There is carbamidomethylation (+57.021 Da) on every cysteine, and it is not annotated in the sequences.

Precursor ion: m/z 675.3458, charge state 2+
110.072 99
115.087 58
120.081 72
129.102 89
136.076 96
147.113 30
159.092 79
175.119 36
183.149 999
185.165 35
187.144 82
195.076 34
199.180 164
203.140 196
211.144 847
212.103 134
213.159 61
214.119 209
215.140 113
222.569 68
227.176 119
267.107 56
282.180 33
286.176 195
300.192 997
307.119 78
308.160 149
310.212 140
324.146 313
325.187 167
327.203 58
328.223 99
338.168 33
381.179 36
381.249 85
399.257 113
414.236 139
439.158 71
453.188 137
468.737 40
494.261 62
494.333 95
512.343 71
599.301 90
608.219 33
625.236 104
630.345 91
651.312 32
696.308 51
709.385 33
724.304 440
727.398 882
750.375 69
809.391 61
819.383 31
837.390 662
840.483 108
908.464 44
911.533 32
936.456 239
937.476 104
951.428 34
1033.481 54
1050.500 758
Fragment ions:
| m/z | ion |
|---|---|
| 203.140 | y2 |
| 300.192 | y3 |
| 414.236 | y4 |
| 840.483 | y8 |
| 324.146 | b2 |
| 453.188 | b3 |
| 625.236 | b5 |
| 724.304 | b6 |
| 837.390 | b7 |
| 936.456 | b8 |
| 468.737 | b8²⁺ |
| 1050.500 | b9 |
| 282.180 | y3-H2O |
| 819.383 | b7-H2O |
| 1033.481 | b9-NH3 |
| 696.308 | a6 |
| 809.391 | a7 |
| 908.464 | a8 |
| 183.149 | internal-PL-CO |
| 185.165 | internal-VL-CO |
| 211.144 | internal-PL |
| 212.103 | internal-NP |
| 213.159 | internal-VL |
| 214.119 | internal-VN |
| 267.107 | internal-HE |
| 325.187 | internal-NPL |
| 327.203 | internal-LVN |
| 439.158 | internal-HEGD |
| 110.072 | imm. H |
| 159.092 | imm. W |
Match: WHEGDVLVNPLA - 0.99
Chemical formula: C62H92N16O18
Precursor error: -0.4 ppm
Explained intensity: 67%
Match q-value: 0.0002

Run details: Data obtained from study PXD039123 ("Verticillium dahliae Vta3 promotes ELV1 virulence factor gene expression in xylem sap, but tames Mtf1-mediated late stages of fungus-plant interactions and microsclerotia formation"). Species: Verticillium dahliae JR2. The study examines how the transcription factor Vta3 of the tomato wilt fungus Verticillium dahliae controls virulence genes and the regulator Mtf1. For proteomics, GFP-Trap pull-downs from the wild type, a free-GFP strain and a Vta3-GFP strain tested whether Mtf1 co-purifies with Vta3. Sample conditions: strain: JR2; material: mycelium; medium: potato dextrose medium; time: 5 days growth; extract: GFP-Trap pull-down eluate. Protease used: trypsin. Acquisition was done on Q Exactive HF. Fragment peaks have been charge-reduced to 1+ wherever their charge could be determined.